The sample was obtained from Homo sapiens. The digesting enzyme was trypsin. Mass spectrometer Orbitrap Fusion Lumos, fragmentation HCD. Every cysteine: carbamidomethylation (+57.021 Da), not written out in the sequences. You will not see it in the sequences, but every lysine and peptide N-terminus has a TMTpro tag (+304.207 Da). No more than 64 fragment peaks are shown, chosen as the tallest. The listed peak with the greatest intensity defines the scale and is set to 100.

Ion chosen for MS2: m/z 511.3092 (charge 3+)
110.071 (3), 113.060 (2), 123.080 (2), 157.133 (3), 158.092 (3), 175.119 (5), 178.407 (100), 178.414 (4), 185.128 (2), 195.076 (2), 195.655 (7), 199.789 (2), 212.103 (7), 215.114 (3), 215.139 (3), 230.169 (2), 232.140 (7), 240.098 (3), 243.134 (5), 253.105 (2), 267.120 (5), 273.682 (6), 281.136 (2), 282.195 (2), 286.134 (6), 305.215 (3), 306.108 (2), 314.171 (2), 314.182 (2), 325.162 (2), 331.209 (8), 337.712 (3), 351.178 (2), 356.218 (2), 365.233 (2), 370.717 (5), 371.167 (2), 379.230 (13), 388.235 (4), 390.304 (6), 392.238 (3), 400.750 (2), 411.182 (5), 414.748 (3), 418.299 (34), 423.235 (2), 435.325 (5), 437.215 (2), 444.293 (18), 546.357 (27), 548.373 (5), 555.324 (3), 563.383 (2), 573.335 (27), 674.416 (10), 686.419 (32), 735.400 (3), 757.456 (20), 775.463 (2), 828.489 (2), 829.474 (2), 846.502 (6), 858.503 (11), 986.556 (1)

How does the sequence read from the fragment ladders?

The uncharged mass of the precursor at m/z 511.3092 (3+) is 1530.906 Da.

The y ions, taken from the C-terminus, build up from water plus a proton (19.018):
y1 175.119: +156.101 = R
y2 232.140: +57.021 = G
y3 331.209: +99.069 = V
y4 444.293: +113.084 = L/I
y5 573.335: +129.042 = E
y6 686.419: +113.084 = L/I
y7 757.456: +71.037 = A
y8 858.503: +101.047 = T
y9 986.556: +128.053 = Q
Remainder from the last y ion to MH+: 545.36 = a gap that could be L/I + Q, after taking off the terminal +304.21

The b series goes from the N-terminus, and its starting value is a proton (1.007):
b1 418.299: +417.292 = L/I with the terminal +304.21
b2 546.357: +128.058 = Q
b3 674.416: +128.059 = Q
b4 775.463: +101.047 = T
b5 846.502: +71.039 = A

Record: peptide IQQTALELVGR, matched; mass 1530.905 Da, calculated. Note that the steps do not separate L from I.

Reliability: high
Matched peaks: [(175.119, "y1"), (232.140, "y2"), (331.209, "y3"), (444.293, "y4"), (573.335, "y5"), (686.419, "y6"), (757.456, "y7"), (379.230, "y7^2"), (858.503, "y8"), (986.556, "y9"), (418.299, "b1"), (546.357, "b2"), (674.416, "b3"), (775.463, "b4"), (846.502, "b5"), (158.092, "y1-NH3"), (215.114, "y2-NH3"), (314.182, "y3-NH3"), (555.324, "y5-H2O"), (370.717, "y7-NH3^2"), (828.489, "b5-H2O"), (829.474, "b5-NH3"), (390.304, "a1"), (157.133, "int. AL-CO"), (185.128, "int. AL"), (215.139, "int. LE-CO"), (243.134, "int. LE"), (314.171, "int. ALE"), (356.218, "int. LEL"), (305.215, "whole tag")]